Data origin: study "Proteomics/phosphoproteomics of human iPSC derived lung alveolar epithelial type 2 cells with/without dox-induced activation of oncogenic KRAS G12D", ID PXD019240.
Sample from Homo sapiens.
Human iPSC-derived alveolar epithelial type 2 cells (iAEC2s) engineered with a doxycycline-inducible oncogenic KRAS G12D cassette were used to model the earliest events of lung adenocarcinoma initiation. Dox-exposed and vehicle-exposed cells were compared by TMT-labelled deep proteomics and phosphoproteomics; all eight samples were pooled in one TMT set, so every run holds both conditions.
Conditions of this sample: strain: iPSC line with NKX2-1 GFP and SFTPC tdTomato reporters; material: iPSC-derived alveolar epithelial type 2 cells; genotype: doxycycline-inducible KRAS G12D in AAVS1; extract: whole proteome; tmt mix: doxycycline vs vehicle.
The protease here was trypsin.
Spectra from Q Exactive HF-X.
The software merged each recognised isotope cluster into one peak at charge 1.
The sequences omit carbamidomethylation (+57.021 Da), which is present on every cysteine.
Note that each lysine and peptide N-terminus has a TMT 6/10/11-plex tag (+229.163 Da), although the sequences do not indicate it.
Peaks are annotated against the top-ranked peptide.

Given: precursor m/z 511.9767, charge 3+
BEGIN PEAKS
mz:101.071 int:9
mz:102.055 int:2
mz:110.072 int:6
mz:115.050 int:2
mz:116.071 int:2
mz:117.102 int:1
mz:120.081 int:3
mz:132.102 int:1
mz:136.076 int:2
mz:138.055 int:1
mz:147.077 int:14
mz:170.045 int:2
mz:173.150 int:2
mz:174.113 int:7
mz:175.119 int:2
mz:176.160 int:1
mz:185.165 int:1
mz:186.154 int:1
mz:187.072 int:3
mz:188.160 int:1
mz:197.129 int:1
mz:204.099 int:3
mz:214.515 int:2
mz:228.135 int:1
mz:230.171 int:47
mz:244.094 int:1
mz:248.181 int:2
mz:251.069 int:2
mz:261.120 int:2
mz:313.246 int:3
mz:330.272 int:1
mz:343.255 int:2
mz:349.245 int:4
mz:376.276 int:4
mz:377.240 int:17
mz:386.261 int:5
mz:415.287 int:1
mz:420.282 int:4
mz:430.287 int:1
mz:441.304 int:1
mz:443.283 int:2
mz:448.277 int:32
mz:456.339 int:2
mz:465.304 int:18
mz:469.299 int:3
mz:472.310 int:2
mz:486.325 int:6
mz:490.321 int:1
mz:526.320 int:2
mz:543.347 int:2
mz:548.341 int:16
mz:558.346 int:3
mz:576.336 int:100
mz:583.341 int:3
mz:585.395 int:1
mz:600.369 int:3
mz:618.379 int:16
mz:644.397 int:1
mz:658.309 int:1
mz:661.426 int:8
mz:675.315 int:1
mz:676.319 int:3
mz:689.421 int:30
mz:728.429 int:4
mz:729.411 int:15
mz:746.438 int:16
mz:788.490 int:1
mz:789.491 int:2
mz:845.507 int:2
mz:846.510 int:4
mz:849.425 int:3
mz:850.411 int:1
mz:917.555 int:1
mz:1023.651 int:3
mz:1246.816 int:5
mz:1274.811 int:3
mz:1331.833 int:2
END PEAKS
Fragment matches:
  147.077 y1+ +Q
  204.099 y2+ +G
  261.120 y3+ +G
  618.379 y4+ +K
  746.438 y5+ +Q
  845.507 y6+ +V
  377.240 b1+ +F
  448.277 b2+ +A
  576.336 b3+ +Q
  689.421 b4+ +I
  788.490 b5+ +V
  187.072 y2-NH3+
  244.094 y3-NH3+
  600.369 y4-H2O+
  729.411 y5-NH3+
  349.245 a1+
  420.282 a2+
  548.341 a3+
  661.426 a4+
  115.050 int. GG
  228.135 int. VQ
  415.287 int. KG
  472.310 int. KGG
  486.325 int. QK
  543.347 int. QKG
  585.395 int. VQK
  101.071 imm Q
  120.081 imm F
  230.171 intact tag
Plausible peptides:
1. FAQIVQKGGQ (firm)
Calculated mass: 1532.9081 Da
Source protein: Mitochondrial import inner membrane translocase subunit Tim8 B (TIMM8B, Q9Y5J9)
Location: 74-83
Observed mass: 1532.908 Da
Stretches of unproven order: none